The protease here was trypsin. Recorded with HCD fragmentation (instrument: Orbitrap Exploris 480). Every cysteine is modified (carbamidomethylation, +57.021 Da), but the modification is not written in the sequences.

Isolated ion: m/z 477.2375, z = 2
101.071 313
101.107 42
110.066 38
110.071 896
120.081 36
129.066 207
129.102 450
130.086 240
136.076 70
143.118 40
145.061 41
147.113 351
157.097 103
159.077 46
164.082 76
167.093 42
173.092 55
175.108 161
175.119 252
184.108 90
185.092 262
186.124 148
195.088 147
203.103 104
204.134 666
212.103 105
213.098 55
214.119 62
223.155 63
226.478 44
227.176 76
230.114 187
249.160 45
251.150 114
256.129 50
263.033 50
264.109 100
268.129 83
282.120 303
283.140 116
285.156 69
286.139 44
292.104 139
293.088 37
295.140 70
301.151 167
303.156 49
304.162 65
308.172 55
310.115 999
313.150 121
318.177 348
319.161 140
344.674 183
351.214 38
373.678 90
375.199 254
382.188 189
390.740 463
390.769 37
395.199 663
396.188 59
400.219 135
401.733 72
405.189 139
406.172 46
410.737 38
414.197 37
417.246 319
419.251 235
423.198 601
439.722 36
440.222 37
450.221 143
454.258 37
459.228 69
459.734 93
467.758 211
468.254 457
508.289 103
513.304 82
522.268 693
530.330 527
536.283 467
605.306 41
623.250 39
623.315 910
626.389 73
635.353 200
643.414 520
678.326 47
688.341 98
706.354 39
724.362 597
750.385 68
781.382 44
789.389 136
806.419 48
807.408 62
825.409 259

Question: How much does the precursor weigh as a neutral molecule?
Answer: First m/z − 1.00728, then × 2: 952.460 Da.

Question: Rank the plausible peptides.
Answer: GATTTFAER
P(correct): 0.99
Lower-ranked matches: nothing close

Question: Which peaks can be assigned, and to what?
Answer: a2 (101.071), imm. F (120.081), b2 (129.066), y1 (175.119), b3-18 (212.103), b3 (230.114), y5-18^2+ (303.156), y2 (304.162), b4-18 (313.150), y3 (375.199), b5-18 (414.197), y8-18^2+ (439.722), y8-18^2+ M+1 (440.222), y4 (522.268), y5-18 (605.306), y5 (623.315), y6-18 (706.354), y6 (724.362), y7 (825.409)
Probably co-isolated: DGHLIVNGK (2+), giving y1 (147.113), y2 (204.134), b3 (310.115), y3 (318.177), y4 (417.246), b4 (423.198), y5 (530.330), b5 (536.283), b6 (635.353), y6 (643.414), b8 (806.419)